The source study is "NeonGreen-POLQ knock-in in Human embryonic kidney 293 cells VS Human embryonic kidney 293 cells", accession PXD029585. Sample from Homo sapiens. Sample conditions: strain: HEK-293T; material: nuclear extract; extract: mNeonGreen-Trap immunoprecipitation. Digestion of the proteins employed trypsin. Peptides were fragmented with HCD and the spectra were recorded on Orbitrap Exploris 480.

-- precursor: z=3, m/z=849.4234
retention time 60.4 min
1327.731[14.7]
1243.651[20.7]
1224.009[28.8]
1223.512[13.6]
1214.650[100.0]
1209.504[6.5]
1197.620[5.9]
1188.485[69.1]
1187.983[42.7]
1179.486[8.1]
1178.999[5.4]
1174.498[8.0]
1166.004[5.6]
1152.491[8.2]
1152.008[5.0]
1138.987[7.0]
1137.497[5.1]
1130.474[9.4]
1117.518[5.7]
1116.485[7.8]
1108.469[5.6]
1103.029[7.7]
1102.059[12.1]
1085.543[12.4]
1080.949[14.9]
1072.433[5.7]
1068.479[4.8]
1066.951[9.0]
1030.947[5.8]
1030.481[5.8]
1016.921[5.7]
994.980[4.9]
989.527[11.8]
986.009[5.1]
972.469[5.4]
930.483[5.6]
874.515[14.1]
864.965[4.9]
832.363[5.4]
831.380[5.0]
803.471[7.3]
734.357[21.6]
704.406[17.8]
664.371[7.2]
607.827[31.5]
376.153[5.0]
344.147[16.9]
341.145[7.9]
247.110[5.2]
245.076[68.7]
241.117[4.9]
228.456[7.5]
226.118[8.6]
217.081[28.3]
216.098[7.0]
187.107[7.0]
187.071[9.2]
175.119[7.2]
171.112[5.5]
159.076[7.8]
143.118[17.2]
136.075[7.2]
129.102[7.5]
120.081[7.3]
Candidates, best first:
1. DEVSGAQMNSSLLPQDAVSSNLRK (very likely, 90%)
Theoretical neutral mass: 2545.2442 Da | Cleavages seen: 10 of 23 | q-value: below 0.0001 | Species: Homo sapiens | Order not shown by the fragments: D1-E2, S4-Q7, N9-L12, P14-Q15, S19-K24
Fragment matches:
1214.650,y11
245.076,b2
607.827,y11^2
217.081,a2
704.406,y6
143.118,int AV-CO
344.147,b3
1327.731,y12
874.515,y8
1102.059,y21^2
989.527,y9
187.071,int DA
226.118,int PQ
341.145,int PQD
159.076,int DA-CO
129.102,y1-H2O
803.471,y7
664.371,y12^2
187.107,int VS
216.098,int SGA
1197.620,y11-NH3
930.483,y17^2
171.112,int AV
986.009,y18-NH3^2
864.965,y16^2